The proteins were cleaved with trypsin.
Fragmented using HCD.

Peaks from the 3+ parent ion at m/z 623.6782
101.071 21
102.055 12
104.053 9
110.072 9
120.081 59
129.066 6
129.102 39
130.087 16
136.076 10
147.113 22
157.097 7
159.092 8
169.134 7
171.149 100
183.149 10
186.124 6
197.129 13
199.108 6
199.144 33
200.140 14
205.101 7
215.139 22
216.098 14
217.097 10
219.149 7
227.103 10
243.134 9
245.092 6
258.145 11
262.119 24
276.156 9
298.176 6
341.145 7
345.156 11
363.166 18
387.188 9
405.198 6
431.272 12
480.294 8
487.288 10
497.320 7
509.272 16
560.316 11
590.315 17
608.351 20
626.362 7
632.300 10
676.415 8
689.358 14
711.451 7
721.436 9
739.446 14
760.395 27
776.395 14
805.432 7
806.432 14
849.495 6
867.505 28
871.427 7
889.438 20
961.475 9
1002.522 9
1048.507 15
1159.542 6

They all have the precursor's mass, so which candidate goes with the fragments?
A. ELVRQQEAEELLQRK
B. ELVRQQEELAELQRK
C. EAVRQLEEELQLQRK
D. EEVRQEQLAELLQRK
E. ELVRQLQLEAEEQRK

Answer: E

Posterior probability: 0.99
Interpreted peaks: 147.113 -> y1; 431.272 -> y3; 560.316 -> y4; 689.358 -> y5; 760.395 -> y6; 889.438 -> y7; 1002.522 -> y8; 243.134 -> b2; 626.362 -> b5; 739.446 -> b6; 867.505 -> b7; 129.102 -> y1-18; 130.087 -> y1-17; 871.427 -> y7-18; 805.432 -> y13-17(2+); 480.294 -> b4-18; 608.351 -> b5-18; 721.436 -> b6-18; 849.495 -> b7-18; 102.055 -> a1; 215.139 -> a2; 711.451 -> a6; 497.320 -> internal LVRQ; 101.071 -> immonium Q
Looks chimeric with: VVFNTMQSGQWGKEEK (3+, m/z 623.31): 199.144 -> b2; 276.156 -> y2; 405.198 -> y3; 590.315 -> y5; 776.395 -> y6; 961.475 -> y8; 1048.507 -> y9